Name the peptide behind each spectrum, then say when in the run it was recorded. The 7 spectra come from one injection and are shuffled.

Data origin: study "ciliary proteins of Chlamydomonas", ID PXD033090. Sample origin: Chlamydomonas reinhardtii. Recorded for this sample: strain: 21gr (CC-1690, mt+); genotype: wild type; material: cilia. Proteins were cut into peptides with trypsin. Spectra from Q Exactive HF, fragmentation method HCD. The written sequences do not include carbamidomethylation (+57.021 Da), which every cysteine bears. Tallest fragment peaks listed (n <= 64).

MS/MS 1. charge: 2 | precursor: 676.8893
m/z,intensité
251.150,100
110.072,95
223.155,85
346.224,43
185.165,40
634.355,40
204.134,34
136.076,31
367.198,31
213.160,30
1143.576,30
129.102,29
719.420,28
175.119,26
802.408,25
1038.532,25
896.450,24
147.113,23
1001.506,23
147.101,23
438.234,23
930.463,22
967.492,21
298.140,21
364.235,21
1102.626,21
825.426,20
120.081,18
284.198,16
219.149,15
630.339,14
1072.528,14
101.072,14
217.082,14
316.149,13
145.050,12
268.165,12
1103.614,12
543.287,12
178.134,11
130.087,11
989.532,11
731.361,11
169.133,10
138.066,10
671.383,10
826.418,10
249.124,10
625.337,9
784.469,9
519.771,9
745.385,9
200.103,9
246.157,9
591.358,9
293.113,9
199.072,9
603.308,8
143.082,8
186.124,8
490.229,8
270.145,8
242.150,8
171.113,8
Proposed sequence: HLLVQQPVAYGK - 99%
Peak assignments: 101.072: Imm-Q; 110.072: Imm-H; 129.102: y_1-H2O; 130.087: y_1-NH3; 136.076: Imm-Y; 147.113: y_1; 171.113: internal-VA; 185.165: internal-LV-CO; 186.124: y_2-H2O; 204.134: y_2; 213.160: internal-LV; 223.155: a_2; 251.150: b_2; 268.165: internal-PVA; 346.224: b_3-H2O; 364.235: b_3; 367.198: y_3; 438.234: y_4; 591.358: b_5; 634.355: y_6; 719.420: b_6; 745.385: y_7-NH3; 1102.626: y_10
Probable second peptide in the scan: DTVAAAAEHLEAR (2+), giving 175.119: y_1; 217.082: b_2; 246.157: y_2; 316.149: b_3; 825.426: y_7; 967.492: y_9; 1038.532: y_10
Retention time: 49.8 min

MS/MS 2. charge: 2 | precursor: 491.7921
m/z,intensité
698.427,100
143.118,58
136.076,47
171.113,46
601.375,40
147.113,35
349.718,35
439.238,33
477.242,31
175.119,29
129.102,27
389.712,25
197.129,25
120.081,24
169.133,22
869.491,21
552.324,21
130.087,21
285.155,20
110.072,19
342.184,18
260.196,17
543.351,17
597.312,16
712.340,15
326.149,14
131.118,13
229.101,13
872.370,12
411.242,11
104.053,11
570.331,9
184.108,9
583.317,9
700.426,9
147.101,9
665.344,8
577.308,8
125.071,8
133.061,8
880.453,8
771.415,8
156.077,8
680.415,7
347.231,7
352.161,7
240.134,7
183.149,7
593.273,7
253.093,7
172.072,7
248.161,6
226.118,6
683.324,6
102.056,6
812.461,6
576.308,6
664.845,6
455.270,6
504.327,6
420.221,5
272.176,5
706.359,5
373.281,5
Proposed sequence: LGNPPMIIK - 99%
Peak assignments: 104.053: Imm-M; 129.102: y_1-H2O; 130.087: y_1-NH3; 143.118: a_2; 147.113: y_1; 171.113: b_2; 172.072: internal-GN; 229.101: internal-PM; 260.196: y_2; 285.155: b_3; 342.184: internal-PMI; 349.718: y_6^2; 373.281: y_3; 439.238: internal-PPMI; 455.270: internal-PMII; 504.327: y_4; 552.324: internal-PPMII; 593.273: b_6-NH3; 601.375: y_5; 698.427: y_6; 706.359: b_7-NH3; 812.461: y_7; 869.491: y_8
Retention time: 69.7 min

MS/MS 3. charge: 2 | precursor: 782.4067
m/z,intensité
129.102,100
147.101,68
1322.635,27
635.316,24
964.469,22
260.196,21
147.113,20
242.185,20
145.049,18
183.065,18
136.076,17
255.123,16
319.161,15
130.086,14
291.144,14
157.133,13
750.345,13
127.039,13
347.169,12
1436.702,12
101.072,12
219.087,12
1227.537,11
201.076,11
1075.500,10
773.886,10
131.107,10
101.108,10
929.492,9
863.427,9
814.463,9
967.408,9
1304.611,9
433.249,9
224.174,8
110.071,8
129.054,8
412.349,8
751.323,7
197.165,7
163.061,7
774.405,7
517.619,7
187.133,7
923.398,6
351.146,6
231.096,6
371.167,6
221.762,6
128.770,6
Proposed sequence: KLTEQTLDSCQLK - 99%
Peak assignments: 101.072: Imm-Q; 101.108: a_1; 129.102: y_1-H2O; 130.086: y_1-NH3; 147.113: y_1; 224.174: b_2-H2O; 242.185: b_2; 260.196: y_2; 635.316: y_5; 750.345: y_6; 773.886: parent-NH3^2; 814.463: b_7; 863.427: y_7; 929.492: b_8; 964.469: y_8; 1075.500: y_9-NH3; 1304.611: b_11; 1322.635: y_11
Retention time: 32.6 min

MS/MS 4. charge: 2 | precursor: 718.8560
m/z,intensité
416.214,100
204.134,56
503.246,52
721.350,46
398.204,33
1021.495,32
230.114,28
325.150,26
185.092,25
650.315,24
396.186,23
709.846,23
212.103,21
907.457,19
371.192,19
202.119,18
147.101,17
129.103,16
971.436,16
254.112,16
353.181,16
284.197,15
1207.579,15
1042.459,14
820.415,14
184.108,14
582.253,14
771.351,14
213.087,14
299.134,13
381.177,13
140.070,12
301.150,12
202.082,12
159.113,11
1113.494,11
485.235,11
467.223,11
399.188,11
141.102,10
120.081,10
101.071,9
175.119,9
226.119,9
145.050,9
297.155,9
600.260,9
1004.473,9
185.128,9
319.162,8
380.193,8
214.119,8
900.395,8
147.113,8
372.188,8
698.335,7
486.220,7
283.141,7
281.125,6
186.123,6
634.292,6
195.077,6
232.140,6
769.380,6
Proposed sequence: QTSVNSVAFSPDGK - 99%
Peak assignments: 101.071: a_1; 120.081: Imm-F; 129.103: y_1-H2O; 147.113: y_1; 185.092: internal-SP; 186.123: y_2-H2O; 202.082: internal-NS; 202.119: a_2; 204.134: y_2; 212.103: b_2-H2O; 213.087: b_2-NH3; 214.119: internal-VN; 230.114: b_2; 299.134: b_3-H2O; 301.150: y_3-H2O; 319.162: y_3; 372.188: internal-NSVA; 398.204: b_4-H2O; 399.188: b_4-NH3; 416.214: b_4; 485.235: y_5-H2O; 486.220: y_5-NH3; 503.246: y_5; 600.260: b_6-NH3; 650.315: y_6; 709.846: parent-H2O^2; 721.350: y_7; 769.380: b_8-H2O; 820.415: y_8; 907.457: y_9; 1004.473: b_10-NH3; 1021.495: b_10
Retention time: 47.6 min

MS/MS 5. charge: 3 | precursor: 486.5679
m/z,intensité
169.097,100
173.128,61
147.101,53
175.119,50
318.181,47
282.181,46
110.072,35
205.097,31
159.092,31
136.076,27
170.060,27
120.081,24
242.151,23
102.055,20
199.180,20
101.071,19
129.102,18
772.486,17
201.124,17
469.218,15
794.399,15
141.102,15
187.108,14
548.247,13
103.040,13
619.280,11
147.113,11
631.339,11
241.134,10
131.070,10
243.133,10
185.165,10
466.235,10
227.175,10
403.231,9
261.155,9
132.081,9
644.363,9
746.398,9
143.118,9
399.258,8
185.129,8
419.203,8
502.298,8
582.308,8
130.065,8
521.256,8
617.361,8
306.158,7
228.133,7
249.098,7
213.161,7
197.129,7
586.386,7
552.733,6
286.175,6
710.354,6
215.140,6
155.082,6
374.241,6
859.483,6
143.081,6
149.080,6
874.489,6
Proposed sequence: RFDEAEQLYMR - 99%
Peak assignments: 101.071: Imm-Q; 102.055: Imm-E; 120.081: Imm-F; 136.076: Imm-Y; 175.119: y_1; 306.158: y_2; 419.203: b_3; 469.218: y_3; 548.247: b_4; 582.308: y_4; 619.280: b_5; 710.354: y_5
Retention time: 62.9 min

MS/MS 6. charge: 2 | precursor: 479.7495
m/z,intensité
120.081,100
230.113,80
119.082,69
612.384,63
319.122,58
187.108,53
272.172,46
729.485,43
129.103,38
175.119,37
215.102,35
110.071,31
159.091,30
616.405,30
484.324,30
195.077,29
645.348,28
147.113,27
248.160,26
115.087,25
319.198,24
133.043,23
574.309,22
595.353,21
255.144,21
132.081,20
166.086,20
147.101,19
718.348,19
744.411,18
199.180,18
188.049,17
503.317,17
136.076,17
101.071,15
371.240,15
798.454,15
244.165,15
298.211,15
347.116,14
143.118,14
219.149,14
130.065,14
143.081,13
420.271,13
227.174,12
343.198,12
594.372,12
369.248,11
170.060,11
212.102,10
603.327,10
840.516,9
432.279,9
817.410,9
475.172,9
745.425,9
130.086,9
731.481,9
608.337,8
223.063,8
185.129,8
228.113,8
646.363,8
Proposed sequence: CWQLVPR - 99%
Peak assignments: 101.071: Imm-Q; 133.043: a_1; 159.091: Imm-W; 175.119: y_1; 255.144: y_2-NH3; 272.172: y_2; 319.122: a_2; 347.116: b_2; 371.240: y_3; 475.172: b_3; 484.324: y_4; 595.353: y_5-NH3; 612.384: y_5; 798.454: y_6
Probable second peptide in the scan: TQLLALATK (2+), giving 147.113: y_1; 230.113: b_2; 248.160: y_2; 319.198: y_3; 343.198: b_3; 432.279: y_4; 503.317: y_5; 616.405: y_6; 729.485: y_7
Retention time: 68.4 min

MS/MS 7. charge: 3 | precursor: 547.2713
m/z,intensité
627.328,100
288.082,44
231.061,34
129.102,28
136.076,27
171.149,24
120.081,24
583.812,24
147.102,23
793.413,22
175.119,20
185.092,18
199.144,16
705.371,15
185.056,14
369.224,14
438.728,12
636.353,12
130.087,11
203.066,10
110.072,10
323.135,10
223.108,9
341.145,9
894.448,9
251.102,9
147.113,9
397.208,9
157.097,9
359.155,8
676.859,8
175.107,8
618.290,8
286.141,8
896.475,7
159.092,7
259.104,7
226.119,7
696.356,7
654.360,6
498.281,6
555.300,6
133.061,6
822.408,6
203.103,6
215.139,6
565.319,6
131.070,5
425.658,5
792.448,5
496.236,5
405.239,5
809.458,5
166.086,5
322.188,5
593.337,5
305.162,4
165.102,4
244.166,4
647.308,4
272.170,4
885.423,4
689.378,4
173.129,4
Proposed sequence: DDGVSGNWGVAGRPPR - 99%
Peak assignments: 129.102: internal-GV-CO; 157.097: internal-GV; 159.092: Imm-W; 175.119: y_1; 203.066: a_2; 231.061: b_2; 259.104: internal-SGN; 272.170: y_2; 288.082: b_3; 359.155: internal-DGVS; 369.224: y_3; 405.239: y_8^2; 498.281: y_9^2; 555.300: y_10^2; 565.319: y_5-NH3; 583.812: y_11^2; 627.328: y_12^2; 636.353: y_6-NH3; 676.859: y_13^2; 705.371: y_14^2; 792.448: y_8-NH3
Retention time: 51.6 min